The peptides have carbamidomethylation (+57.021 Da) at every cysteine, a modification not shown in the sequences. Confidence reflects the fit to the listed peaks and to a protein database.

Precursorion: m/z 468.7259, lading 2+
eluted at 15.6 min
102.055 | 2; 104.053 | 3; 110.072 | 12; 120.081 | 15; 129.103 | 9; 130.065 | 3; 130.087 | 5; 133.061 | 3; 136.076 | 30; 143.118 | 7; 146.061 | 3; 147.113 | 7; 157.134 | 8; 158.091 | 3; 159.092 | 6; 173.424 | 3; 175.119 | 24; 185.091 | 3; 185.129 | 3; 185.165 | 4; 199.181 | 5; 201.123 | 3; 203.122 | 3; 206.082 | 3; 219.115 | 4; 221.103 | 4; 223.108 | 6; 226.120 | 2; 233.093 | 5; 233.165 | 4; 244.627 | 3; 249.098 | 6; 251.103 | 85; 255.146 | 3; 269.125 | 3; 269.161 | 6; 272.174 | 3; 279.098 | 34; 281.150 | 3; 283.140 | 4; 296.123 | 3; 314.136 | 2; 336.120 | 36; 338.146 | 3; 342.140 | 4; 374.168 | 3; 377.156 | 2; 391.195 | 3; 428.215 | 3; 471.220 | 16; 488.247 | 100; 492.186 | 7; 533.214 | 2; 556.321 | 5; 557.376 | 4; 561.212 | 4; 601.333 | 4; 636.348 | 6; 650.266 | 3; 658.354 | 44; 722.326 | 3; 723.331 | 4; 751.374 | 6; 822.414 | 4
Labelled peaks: 175.119 is y1 +R, 391.195 is y3 +SE, 488.247 is y4 +P, 244.627 is y4²⁺, 601.333 is y5 +I, 658.354 is y6 +G, 279.098 is b2 +DY, 336.120 is b3 +G, 158.091 is y1-NH3, 374.168 is y3-NH3, 471.220 is y4-NH3, 251.103 is a2, 185.091 is PS internal, 296.123 is PSE-H2O internal, 314.136 is PSE internal, 102.055 is imm(E), 136.076 is imm(Y)
Putative peptide: DYGIPSER
Probability: 0.99
Modified residues: none
Theoretical neutral mass: 935.4349 Da
Mass error: +2.5 ppm
Matched intensity: 64%
Precursor neutral mass: 935.437 Da

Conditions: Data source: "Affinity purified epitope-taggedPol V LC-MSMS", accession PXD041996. In terms of species, the sample is from Arabidopsis thaliana. Peptides were generated by digestion with trypsin. Spectra were acquired by HCD fragmentation; the instrument was Q Exactive.